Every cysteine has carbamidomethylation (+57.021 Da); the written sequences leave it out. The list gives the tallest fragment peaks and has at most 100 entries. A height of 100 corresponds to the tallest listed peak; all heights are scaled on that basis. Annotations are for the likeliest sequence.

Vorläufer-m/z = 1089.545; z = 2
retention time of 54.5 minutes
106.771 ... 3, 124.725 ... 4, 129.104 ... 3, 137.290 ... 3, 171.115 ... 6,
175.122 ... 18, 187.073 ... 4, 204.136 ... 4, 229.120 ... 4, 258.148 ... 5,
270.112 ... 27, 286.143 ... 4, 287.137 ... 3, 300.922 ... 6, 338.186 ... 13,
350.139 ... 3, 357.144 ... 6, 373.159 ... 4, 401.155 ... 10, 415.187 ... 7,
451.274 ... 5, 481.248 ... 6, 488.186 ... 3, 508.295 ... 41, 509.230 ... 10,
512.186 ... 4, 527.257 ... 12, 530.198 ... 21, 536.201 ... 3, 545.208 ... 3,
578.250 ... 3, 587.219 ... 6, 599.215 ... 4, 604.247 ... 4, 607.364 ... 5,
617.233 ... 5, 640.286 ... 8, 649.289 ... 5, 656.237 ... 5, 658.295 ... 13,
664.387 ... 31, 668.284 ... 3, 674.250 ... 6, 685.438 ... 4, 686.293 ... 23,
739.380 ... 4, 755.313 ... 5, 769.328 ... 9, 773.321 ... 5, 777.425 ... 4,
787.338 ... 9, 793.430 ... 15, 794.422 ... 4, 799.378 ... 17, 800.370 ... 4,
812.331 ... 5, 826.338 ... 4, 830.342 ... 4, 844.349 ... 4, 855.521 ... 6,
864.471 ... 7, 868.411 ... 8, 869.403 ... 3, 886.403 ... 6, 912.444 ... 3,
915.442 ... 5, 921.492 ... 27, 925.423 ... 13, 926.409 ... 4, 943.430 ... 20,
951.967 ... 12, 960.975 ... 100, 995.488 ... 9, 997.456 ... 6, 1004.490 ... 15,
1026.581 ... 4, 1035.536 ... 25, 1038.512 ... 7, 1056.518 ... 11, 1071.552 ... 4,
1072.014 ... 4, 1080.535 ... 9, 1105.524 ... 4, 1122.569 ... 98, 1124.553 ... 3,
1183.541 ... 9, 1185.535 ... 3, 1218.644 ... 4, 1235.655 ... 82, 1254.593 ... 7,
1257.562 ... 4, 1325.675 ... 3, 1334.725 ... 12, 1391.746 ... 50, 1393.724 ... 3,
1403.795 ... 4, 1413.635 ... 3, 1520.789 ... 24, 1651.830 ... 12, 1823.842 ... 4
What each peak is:
171.115,b2+
175.122,y1+
187.073,EG internal
258.148,b3+
270.112,PGD internal
286.143,EGV internal
338.186,y2+
357.144,SPGD internal
401.155,PGDM internal
451.274,y3+
508.295,y4+
527.257,b6+
530.198,PGDME internal
587.219,PGDMEG internal
607.364,y5+
640.286,b7-H2O+
658.295,b7+
664.387,y6+
769.328,b8-H2O+
787.338,b8+
793.430,y7+
864.471,y8+
912.444,y18++
915.442,a10+
921.492,y9+
925.423,b10-H2O+
943.430,b10+
951.967,y19-H2O++
960.975,y19++
995.488,y20-H2O++
1004.490,y20++
1035.536,y10+
1038.512,b11-H2O+
1056.518,b11+
1080.535,prec-H2O++
1122.569,y11+
1235.655,y12+
1334.725,y13+
1391.746,y14+
1520.789,y15+
1651.830,y16+
Sequence: IGSPGDMEGVISNGAEGVGLYR
Probability: 0.99
Modified residues: none; Elemental formula: C92H148N26O33S; Monoisotopic mass: 2177.0423 Da; Share of listed intensity explained: 74%; Bond coverage: 19 of 21; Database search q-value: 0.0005; Neutral mass: 2177.075 Da; Peptide ends: one end was not made by the enzyme; Residues the ladder does not order: I1-G2, G5-D6

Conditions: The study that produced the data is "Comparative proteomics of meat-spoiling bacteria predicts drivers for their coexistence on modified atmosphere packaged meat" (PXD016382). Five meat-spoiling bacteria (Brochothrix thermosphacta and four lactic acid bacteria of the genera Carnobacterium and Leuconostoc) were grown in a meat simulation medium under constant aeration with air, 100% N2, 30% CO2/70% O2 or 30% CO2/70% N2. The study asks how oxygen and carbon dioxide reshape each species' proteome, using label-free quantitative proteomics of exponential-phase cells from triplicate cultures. Experimental condition: material: bacterial cells; medium: meat simulation medium; time: exponential growth phase. The sample was digested using trypsin. Precursors were fragmented using HCD; instrument: Q Exactive HF-X.